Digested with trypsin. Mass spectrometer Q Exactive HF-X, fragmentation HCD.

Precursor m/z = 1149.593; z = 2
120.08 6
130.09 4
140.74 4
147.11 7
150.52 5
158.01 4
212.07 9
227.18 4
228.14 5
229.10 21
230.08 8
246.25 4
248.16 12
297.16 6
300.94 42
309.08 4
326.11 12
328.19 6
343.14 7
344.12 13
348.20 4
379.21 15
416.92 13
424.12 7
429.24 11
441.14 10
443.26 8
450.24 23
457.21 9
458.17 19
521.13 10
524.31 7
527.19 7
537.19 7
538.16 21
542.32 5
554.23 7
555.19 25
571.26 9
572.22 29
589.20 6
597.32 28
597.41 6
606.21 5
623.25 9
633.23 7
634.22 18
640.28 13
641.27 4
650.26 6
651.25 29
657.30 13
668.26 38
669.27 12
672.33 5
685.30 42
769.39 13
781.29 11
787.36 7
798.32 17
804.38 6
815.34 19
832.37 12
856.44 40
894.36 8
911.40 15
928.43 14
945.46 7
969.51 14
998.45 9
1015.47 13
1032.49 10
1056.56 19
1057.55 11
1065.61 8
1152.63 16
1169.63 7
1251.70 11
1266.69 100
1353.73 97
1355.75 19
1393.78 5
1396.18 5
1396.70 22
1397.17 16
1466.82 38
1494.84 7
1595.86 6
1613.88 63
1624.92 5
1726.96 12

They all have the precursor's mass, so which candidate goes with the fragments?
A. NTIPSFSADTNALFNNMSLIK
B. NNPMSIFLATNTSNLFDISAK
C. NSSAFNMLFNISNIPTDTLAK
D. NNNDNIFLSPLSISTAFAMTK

Candidate D.

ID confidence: firm, 99%
Identified fragments: 147.11 is y1, 248.16 is y2, 379.21 is y3, 450.24 is y4, 597.32 is y5, 769.39 is y7, 856.44 is y8, 969.51 is y9, 1056.56 is y10, 1169.63 is y11, 1266.69 is y12, 1353.73 is y13, 1466.82 is y14, 1613.88 is y15, 1726.96 is y16, 229.10 is b2, 343.14 is b3, 458.17 is b4, 572.22 is b5, 685.30 is b6, 832.37 is b7, 945.46 is b8, 1032.49 is b9, 130.09 is y1-NH3, 1152.63 is y11-NH3, 1595.86 is y15-H2O, 212.07 is b2-NH3, 326.11 is b3-NH3, 441.14 is b4-NH3, 555.19 is b5-NH3, 815.34 is b7-NH3, 928.43 is b8-NH3, 1015.47 is b9-NH3, 657.30 is a6, 228.14 is internal-NI, 230.08 is internal-ND, 344.12 is internal-NND, 457.21 is internal-NDNI, 120.08 is Imm-F